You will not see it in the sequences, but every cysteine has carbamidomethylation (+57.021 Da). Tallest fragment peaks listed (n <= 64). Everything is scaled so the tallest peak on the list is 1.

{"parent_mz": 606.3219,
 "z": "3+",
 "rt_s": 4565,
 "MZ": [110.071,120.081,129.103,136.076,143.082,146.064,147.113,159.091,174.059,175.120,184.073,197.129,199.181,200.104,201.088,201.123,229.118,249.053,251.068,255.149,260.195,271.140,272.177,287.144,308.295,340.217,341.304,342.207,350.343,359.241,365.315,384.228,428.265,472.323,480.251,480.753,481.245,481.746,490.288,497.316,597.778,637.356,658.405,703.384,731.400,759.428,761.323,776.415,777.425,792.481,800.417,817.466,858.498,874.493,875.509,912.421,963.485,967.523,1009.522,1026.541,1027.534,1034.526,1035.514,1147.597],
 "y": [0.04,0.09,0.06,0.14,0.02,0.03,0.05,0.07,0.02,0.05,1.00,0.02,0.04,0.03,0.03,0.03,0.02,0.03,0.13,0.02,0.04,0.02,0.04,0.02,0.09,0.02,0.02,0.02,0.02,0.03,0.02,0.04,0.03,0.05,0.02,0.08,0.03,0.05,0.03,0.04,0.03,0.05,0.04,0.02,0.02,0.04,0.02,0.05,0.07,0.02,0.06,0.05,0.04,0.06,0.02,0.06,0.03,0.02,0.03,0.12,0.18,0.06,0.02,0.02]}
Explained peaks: 147.113 [y1 +K], 260.195 [y2 +L], 490.288 [y4 +TE], 637.356 [y5 +F], 800.417 [y6 +Y], 963.485 [y7 +Y], 1034.526 [y8 +A], 1147.597 [y9 +L], 174.059 [b1 +(ac)-M], 287.144 [b2 +I], 129.103 [y1-H2O], 146.064 [a1], 120.081 [imm(F)], 136.076 [imm(Y)]
Suggested sequence: (ac)-MIAAQLLAYYFTELK
Confidence: very high, 99%
Modifications: acetylation on the N-terminus
Monoisotopic mass: 1815.9481 Da
Backbone bonds with an ion: 10 of 14
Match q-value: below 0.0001
Stretches of unproven order: A3-L6, T12-E13

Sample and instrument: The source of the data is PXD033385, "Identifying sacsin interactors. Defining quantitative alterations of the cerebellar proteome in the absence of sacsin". Organisms in this study: Homo sapiens and Mus musculus. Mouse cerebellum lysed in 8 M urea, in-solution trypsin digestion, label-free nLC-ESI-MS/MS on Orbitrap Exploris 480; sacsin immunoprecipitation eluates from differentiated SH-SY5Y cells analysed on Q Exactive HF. Sample conditions: strain: C57BL/6; material: cerebellum; genotype: wild type; extract: whole tissue lysate (8 M urea); method: Orbitrap Exploris 480. Digestion of the proteins employed trypsin. The peptide ions were fragmented by HCD.